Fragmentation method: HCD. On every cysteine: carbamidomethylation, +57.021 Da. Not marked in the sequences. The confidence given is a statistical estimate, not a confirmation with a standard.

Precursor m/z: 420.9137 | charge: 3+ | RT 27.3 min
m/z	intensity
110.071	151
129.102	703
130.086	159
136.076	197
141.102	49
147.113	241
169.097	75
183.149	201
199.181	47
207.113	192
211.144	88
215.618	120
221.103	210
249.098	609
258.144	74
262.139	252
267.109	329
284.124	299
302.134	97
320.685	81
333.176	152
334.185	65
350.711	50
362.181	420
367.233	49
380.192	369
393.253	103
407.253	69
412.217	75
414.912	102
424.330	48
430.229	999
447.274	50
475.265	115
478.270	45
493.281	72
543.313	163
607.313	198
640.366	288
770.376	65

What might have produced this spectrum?
EHLLKPLPADK
Assignment confidence: near certain
Also possible: none

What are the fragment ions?
110.071 [imm H], 129.102 [y1-18], 130.086 [y1-17], 141.102 [int(PA-28)], 147.113 [y1], 169.097 [int(PA)], 183.149 [int(PL-28)], 211.144 [int(PL)], 215.618 [y4^2+], 249.098 [b2-18], 262.139 [y2], 267.109 [b2], 284.124 [int(PAD)], 320.685 [y6^2+], 333.176 [y3], 350.711 [b6-18^2+], 362.181 [b3-18], 380.192 [b3], 407.253 [b7-18^2+], 412.217 [y4-18], 414.912 [prec-18^3+], 430.229 [y4], 475.265 [b4-18], 493.281 [b4], 543.313 [y5], 640.366 [y6]

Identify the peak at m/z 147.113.
The ion at m/z 147.113 is y1, corresponding to the last residue (K), charge 1+.

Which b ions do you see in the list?
b2, b3 and b4.

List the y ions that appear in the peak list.
y1, y2, y3, y4, y5 and y6.